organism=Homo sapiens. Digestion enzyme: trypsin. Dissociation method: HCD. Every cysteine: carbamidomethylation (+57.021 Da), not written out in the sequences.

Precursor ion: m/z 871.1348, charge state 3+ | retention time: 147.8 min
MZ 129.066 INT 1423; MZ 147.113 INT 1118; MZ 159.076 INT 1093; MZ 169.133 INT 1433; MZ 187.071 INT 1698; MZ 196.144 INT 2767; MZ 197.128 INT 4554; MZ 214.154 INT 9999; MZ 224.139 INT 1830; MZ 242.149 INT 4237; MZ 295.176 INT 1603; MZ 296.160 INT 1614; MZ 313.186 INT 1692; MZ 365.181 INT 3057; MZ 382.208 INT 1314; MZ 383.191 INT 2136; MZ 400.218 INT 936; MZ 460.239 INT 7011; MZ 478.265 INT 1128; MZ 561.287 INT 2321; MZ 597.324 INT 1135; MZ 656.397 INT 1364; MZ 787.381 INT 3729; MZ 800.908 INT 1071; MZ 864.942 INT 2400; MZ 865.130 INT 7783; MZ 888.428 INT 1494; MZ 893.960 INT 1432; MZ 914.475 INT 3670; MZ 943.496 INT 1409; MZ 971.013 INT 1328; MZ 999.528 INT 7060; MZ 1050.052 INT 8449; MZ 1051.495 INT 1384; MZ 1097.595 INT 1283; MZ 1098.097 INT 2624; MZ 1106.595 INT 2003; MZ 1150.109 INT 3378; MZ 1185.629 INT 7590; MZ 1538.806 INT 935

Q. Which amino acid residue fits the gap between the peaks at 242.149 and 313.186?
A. The observed gap, 71.037, agrees with the residue mass of alanine (A), 71.037.

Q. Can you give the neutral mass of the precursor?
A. With 1.00728 as the proton mass, (m/z − 1.00728) × 3 = 2610.383 Da.

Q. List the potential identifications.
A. QIASLTGLVQSALLRGSEPETPSEK (secure)

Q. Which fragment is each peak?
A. {"147.113": "y1", "159.076": "internal-AS", "214.154": "a2", "224.139": "b2-H2O", "242.149": "b2", "295.176": "b3-H2O", "296.160": "b3-NH3", "313.186": "b3", "382.208": "b4-H2O", "383.191": "b4-NH3", "400.218": "b4", "460.239": "y4", "561.287": "y5", "597.324": "b6-NH3", "787.381": "y7", "800.908": "y15++", "864.942": "y16++", "865.130": "precursor-H2O+++", "914.475": "y17++", "971.013": "y18++", "999.528": "y19++", "1050.052": "y20++", "1097.595": "y21-H2O++", "1098.097": "y21-H2O++ M+1", "1106.595": "y21++", "1150.109": "y22++", "1185.629": "y23++"}